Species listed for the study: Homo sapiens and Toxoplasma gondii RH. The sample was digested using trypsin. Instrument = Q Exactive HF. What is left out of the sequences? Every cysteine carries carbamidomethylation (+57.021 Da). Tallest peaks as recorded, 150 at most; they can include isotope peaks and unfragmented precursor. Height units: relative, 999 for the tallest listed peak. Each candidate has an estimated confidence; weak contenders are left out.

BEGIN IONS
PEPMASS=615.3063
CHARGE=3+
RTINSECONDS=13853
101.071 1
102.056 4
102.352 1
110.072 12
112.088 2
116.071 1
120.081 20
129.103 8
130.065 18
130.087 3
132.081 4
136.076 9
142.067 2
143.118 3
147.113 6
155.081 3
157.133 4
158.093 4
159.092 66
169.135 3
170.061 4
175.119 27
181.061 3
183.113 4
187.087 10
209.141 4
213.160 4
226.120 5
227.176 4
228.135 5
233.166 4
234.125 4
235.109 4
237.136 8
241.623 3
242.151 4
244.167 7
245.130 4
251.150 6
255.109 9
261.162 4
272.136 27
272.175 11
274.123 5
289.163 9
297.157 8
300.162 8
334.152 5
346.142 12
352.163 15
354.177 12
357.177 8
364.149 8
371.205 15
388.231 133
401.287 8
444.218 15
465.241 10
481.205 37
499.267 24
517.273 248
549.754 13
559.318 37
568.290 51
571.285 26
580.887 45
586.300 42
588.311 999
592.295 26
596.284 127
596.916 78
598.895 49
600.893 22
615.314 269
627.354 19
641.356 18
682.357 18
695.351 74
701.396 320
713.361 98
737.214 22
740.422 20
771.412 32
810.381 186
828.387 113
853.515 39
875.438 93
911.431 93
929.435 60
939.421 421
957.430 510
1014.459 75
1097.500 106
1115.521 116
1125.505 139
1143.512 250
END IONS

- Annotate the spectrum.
  175.12,y1+
289.16,y2+
388.23,y3+
517.27,y4+
588.31,y5+
701.40,y6+
364.15,b3+
713.36,b6+
828.39,b7+
957.43,b8+
1143.51,b9+
158.09,y1-NH3+
272.14,y2-NH3+
371.21,y3-NH3+
499.27,y4-H2O+
571.29,y5-NH3+
346.14,b3-H2O+
596.28,b5-H2O+
695.35,b6-H2O+
810.38,b7-H2O+
939.42,b8-H2O+
1125.51,b9-H2O+
102.06,a1+
929.44,a8+
1115.52,a9+
209.14,internal HV-CO
233.17,internal FL-CO
235.11,internal SF
237.14,internal HV
251.15,internal LH
261.16,internal FL
352.16,internal HVD
481.21,internal HVDE
110.07,H immonium
112.09,R-NH3 immonium
120.08,F immonium
159.09,W immonium

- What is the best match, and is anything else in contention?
  ESFLHVDEWLAEVNR, probability 0.99

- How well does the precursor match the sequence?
  Compared with the calculated m/z (615.3040), the error amounts to +3.8 ppm.